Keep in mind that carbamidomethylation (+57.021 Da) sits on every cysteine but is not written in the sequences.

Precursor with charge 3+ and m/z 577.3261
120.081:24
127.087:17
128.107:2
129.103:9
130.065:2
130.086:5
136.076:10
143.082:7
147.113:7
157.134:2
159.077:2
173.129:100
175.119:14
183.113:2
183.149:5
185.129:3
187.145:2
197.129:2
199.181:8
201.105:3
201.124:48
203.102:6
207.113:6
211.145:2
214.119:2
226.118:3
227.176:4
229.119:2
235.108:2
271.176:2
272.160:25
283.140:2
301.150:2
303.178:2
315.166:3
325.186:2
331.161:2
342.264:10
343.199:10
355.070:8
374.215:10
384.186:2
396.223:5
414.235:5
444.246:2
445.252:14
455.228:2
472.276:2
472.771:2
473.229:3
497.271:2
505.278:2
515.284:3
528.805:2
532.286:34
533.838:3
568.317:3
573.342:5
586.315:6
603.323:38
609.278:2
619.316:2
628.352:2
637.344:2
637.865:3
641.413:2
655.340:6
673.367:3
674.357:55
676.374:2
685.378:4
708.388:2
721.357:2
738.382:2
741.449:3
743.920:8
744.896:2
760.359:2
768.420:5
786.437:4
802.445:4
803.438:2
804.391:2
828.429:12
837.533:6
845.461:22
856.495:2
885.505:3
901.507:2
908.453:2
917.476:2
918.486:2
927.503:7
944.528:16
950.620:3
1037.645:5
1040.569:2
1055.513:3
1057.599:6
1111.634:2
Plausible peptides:
1) SIAAATSALVK[Carbamyl]AASAAQR (prob. 99%)
Formula: C72H128N24O25; Matched intensity: 66%; Backbone bonds with an ion: 14 of 17; Organism: Homo sapiens; Observed mass: 1728.956 Da
Labelled peaks: 143.082 is int AA; 157.134 is int IA-CO; 159.077 is int SA; 173.129 is a2; 175.119 is y1; 183.113 is b2-H2O; 185.129 is int IA; 201.124 is b2; 214.119 is int AAA; 271.176 is int VK[Carbamyl]; 272.160 is b3; 301.150 is int AASA; 303.178 is y2; 315.166 is int AAAT; 325.186 is b4-H2O; 331.161 is int AATS; 343.199 is b4; 374.215 is y3; 396.223 is b5-H2O; 414.235 is b5; 445.252 is y4; 472.771 is y9++; 497.271 is b6-H2O; 515.284 is b6; 528.805 is b11++; 532.286 is y5; 603.323 is y6; 655.340 is b8-H2O; 674.357 is y7; 685.378 is y14-H2O++; 768.420 is b9-H2O; 786.437 is b9; 828.429 is y8-NH3; 845.461 is y8; 885.505 is b10; 927.503 is y9-NH3; 944.528 is y9; 1111.634 is y11-NH3

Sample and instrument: This sample is of Homo sapiens origin. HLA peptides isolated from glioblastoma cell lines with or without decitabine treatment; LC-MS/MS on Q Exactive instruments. The sample: material: glioblastoma cell line cells. Fragmentation mode: HCD.